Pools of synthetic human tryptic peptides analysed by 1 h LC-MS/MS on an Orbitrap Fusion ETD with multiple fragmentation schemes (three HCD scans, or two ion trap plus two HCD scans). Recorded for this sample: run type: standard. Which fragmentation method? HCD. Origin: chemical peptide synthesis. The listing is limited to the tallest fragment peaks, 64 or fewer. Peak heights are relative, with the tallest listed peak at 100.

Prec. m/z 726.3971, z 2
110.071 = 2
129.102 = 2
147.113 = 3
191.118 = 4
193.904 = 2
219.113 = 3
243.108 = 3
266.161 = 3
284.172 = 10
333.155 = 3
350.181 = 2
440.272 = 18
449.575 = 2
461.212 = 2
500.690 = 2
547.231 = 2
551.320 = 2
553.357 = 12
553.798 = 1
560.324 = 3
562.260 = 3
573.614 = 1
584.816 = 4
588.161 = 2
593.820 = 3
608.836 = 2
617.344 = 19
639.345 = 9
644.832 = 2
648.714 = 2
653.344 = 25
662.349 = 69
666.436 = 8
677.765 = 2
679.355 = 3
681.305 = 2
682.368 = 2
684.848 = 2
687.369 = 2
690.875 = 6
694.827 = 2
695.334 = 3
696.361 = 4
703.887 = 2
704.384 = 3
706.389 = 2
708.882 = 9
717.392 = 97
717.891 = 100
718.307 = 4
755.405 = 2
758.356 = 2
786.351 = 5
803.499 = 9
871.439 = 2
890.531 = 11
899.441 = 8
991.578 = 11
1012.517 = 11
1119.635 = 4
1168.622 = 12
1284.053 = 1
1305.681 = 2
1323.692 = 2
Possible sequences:
1. AFNQTSHLIRHK - 0.99
Modifications: none | Molecular formula: C64H102N22O17 | Explained intensity: 75% | Bonds covered: 11 of 11 | Observed mass: 1450.780 Da
Matched peaks:
110.071 = 2 "imm. H"
129.102 = 2 "y1-18"
147.113 = 3 "y1"
191.118 = 4 "a2"
193.904 = 2 "?"
219.113 = 3 "b2"
243.108 = 3 "internal NQ"
266.161 = 3 "y2-18"
284.172 = 10 "y2"
333.155 = 3 "b3"
350.181 = 2 "?"
440.272 = 18 "y3"
449.575 = 2 "?"
461.212 = 2 "b4"
500.690 = 2 "?"
547.231 = 2 "?"
551.320 = 2 "y9-18(2+)"
553.357 = 12 "y4"
553.798 = 1 "?"
560.324 = 3 "y9(2+)"
562.260 = 3 "b5"
573.614 = 1 "?"
584.816 = 4 "b10(2+)"
588.161 = 2 "?"
593.820 = 3 "?"
608.836 = 2 "y10-17(2+)"
617.344 = 19 "y10(2+)"
639.345 = 9 "?"
644.832 = 2 "b11-17(2+)"
648.714 = 2 "?"
653.344 = 25 "b11(2+)"
662.349 = 69 "?"
666.436 = 8 "y5"
677.765 = 2 "?"
679.355 = 3 "?"
681.305 = 2 "?"
682.368 = 2 "y11-17(2+)"
684.848 = 2 "?"
687.369 = 2 "?"
690.875 = 6 "y11(2+)"
694.827 = 2 "?"
695.334 = 3 "?"
696.361 = 4 "?"
703.887 = 2 "?"
704.384 = 3 "?"
706.389 = 2 "?"
708.882 = 9 "?"
717.392 = 97 "precursor-18(2+)"
717.891 = 100 "precursor-18(2+)+i"
718.307 = 4 "?"
755.405 = 2 "?"
758.356 = 2 "a7"
786.351 = 5 "b7"
803.499 = 9 "y6"
871.439 = 2 "a8"
890.531 = 11 "y7"
899.441 = 8 "b8"
991.578 = 11 "y8"
1012.517 = 11 "b9"
1119.635 = 4 "y9"
1168.622 = 12 "b10"
1284.053 = 1 "?"
1305.681 = 2 "b11"
1323.692 = 2 "?"